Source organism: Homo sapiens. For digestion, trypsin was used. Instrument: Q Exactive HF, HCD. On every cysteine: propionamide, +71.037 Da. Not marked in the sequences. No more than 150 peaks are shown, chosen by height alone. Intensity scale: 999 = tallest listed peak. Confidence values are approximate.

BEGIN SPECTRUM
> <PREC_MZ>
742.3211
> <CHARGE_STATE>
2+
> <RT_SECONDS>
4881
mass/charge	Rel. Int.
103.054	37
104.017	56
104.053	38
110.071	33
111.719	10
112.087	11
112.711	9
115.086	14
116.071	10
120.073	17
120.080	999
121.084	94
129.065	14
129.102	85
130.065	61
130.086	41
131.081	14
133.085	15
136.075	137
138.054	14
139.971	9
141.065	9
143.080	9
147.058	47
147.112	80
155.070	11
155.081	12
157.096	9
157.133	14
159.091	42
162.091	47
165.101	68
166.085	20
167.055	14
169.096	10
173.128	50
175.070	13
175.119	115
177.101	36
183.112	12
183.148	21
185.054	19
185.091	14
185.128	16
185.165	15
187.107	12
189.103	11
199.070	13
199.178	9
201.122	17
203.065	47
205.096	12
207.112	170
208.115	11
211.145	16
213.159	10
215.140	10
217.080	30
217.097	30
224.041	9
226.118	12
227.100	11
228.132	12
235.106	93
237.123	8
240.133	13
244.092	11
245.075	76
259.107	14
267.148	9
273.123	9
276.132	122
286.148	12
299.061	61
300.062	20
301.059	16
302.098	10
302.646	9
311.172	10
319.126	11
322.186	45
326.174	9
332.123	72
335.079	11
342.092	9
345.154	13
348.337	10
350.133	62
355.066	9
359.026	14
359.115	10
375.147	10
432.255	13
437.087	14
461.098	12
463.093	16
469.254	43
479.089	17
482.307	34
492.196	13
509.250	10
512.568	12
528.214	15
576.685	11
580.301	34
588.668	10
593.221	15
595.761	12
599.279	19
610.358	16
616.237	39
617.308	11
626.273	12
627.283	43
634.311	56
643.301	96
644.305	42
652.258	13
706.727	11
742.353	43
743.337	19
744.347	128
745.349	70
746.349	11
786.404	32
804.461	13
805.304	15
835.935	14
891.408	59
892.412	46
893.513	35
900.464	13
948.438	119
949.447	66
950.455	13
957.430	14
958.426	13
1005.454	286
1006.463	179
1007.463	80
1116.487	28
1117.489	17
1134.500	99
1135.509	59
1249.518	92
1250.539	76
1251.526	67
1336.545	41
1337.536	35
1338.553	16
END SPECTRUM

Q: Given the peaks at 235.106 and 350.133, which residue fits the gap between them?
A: Gap 115.027: aspartate (D), residue mass 115.027.

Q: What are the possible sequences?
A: FSDEGGFTCFFR [very high, 99%]

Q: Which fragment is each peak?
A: [(175.119, "y1"), (322.186, "y2"), (469.254, "y3"), (643.301, "y4"), (744.347, "y5"), (891.408, "y6"), (948.438, "y7"), (1005.454, "y8"), (1134.500, "y9"), (1249.518, "y10"), (1336.545, "y11"), (235.106, "b2"), (350.133, "b3"), (593.221, "b6"), (626.273, "y4-17"), (1116.487, "y9-18"), (217.097, "b2-18"), (332.123, "b3-18"), (207.112, "a2"), (175.070, "SD-28 internal"), (177.101, "GF-28 internal"), (185.054, "SD-18 internal"), (203.065, "SD internal"), (205.096, "GF internal"), (217.080, "DE-28 internal"), (244.092, "EGG internal"), (245.075, "DE internal"), (302.098, "DEG internal"), (112.087, "imm R-17"), (120.080, "imm F"), (121.084, "imm F 13C"), (208.115, "a2 13C"), (644.305, "y4 13C"), (745.349, "y5 13C"), (746.349, "y5 13C2"), (892.412, "y6 13C"), (949.447, "y7 13C"), (950.455, "y7 13C2"), (1006.463, "y8 13C"), (1007.463, "y8 13C2"), (1117.489, "y9-18 13C"), (1135.509, "y9 13C")]

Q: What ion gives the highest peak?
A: The peak at m/z 120.080 belongs to imm F, i.e. the immonium ion of phenylalanine.